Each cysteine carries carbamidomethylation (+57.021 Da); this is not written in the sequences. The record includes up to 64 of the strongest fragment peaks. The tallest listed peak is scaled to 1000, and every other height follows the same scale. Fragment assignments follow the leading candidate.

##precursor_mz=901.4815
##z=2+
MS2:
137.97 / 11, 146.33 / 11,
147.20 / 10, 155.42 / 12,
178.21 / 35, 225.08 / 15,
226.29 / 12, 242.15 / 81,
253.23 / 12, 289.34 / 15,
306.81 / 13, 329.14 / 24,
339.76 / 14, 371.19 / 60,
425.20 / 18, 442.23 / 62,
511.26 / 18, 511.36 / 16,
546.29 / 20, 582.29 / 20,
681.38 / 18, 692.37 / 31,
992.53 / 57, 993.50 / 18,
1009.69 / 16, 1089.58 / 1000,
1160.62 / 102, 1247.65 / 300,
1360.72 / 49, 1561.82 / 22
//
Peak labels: 992.53 is y10 | 1089.58 is y11 | 1160.62 is y12 | 1247.65 is y13 | 1360.72 is y14 | 242.15 is b2 | 371.19 is b3 | 442.23 is b4 | 425.20 is b4-NH3 | 329.14 is internal-QEA
Sequences that fit:
#1 LQEALSAPPAHAAEAVAR	90%
Modifications: none
Bond coverage: 7 of 17
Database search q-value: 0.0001
Organism: Trichoplusia ni
Residues the ladder does not order: L1-Q2, P9-R18

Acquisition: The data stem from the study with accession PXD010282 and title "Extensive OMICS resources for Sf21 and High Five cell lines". Species in the dataset: Spodoptera frugiperda and Trichoplusia ni. The digest was prepared with trypsin. Processing: isotope clusters collapsed and converted to charge 1; other peaks left as measured.